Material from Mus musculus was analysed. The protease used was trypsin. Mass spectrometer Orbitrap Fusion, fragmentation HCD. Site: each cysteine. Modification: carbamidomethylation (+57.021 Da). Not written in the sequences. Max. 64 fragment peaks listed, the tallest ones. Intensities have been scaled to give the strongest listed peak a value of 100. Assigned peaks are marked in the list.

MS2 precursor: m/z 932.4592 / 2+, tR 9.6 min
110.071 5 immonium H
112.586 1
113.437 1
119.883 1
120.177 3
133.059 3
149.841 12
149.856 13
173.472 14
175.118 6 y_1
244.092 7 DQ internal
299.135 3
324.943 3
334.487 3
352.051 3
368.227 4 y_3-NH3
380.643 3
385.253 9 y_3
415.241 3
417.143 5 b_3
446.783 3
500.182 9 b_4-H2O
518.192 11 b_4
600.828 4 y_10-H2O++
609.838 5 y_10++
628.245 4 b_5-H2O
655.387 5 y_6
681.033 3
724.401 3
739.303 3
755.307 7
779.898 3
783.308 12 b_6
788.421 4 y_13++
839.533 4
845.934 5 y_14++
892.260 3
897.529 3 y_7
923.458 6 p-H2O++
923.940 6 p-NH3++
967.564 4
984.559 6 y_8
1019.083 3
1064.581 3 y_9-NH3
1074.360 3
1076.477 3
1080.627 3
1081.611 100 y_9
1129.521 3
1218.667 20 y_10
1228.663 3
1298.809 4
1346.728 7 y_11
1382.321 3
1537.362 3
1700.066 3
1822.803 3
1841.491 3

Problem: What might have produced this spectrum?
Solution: (ac)-MDQTQHPSK(gg)AAQPLR
Probability: 0.99
Alternatives: none close

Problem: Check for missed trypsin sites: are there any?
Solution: Missed sites: 0.

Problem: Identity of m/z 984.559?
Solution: The ion at m/z 984.559 is y_8, corresponding to the last 8 residues (SKAAQPLR), charge 1+.